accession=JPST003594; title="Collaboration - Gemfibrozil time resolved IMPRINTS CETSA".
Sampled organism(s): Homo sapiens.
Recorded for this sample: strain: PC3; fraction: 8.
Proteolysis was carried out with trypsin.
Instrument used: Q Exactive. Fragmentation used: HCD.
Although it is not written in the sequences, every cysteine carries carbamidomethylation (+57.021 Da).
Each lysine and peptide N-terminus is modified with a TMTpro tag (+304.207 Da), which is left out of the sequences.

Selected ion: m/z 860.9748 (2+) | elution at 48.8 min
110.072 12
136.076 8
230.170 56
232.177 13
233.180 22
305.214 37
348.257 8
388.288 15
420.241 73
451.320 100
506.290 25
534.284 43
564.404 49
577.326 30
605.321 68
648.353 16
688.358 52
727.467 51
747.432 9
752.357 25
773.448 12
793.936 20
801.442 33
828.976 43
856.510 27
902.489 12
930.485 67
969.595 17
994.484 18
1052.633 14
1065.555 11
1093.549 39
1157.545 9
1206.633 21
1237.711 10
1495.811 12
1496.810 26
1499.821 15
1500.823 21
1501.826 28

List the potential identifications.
{"DNAM[+15.9949]LEYLK": "99%"}

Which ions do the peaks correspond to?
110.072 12 n/a
136.076 8 imm. Y
230.170 56 n/a
232.177 13 n/a
233.180 22 n/a
305.214 37 intact tag
348.257 8 n/a
388.288 15 n/a
420.241 73 b(1)
451.320 100 y(1)
506.290 25 a(2)
534.284 43 b(2)
564.404 49 y(2)
577.326 30 a(3)
605.321 68 b(3)
648.353 16 n/a
688.358 52 b(4)-CH4SO
727.467 51 y(3)
747.432 9 n/a
752.357 25 b(4)
773.448 12 n/a
793.936 20 n/a
801.442 33 b(5)-CH4SO
828.976 43 prec-CH4SO²⁺
856.510 27 y(4)
902.489 12 n/a
930.485 67 b(6)-CH4SO
969.595 17 y(5)
994.484 18 b(6)
1052.633 14 y(6)-CH4SO
1065.555 11 n/a
1093.549 39 b(7)-CH4SO
1157.545 9 b(7)
1206.633 21 b(8)-CH4SO
1237.711 10 y(8)-CH4SO
1495.811 12 n/a
1496.810 26 n/a
1499.821 15 n/a
1500.823 21 n/a
1501.826 28 n/a

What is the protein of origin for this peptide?
Ezrin (EZR, P15311), residues 185 to 193.

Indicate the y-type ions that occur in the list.
y1, y2, y3, y4 and y5.

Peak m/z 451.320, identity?
Ion: y(1). m/z: 451.320. Corresponds to the last residue (K), charge 1+.